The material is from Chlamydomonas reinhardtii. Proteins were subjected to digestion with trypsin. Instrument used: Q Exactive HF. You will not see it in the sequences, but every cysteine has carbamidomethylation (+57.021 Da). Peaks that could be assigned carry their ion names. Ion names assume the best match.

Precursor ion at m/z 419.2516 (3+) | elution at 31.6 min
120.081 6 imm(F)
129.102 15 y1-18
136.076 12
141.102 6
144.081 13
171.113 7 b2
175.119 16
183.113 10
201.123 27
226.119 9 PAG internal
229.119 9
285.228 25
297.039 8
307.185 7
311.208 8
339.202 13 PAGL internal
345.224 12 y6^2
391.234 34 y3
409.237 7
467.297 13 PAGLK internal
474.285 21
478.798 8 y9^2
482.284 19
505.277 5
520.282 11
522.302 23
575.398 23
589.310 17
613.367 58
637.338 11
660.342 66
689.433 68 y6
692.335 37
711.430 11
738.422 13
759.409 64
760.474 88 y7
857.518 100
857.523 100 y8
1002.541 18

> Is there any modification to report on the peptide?
None.

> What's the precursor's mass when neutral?
1254.733 Da, which is the difference m/z − 1.00728 multiplied by 3.

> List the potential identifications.
AVEVPAGLKPFK - 99%

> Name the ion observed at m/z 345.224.
Peak at m/z 345.224, assigned y6^2: the last 6 residues (GLKPFK), charge 2+.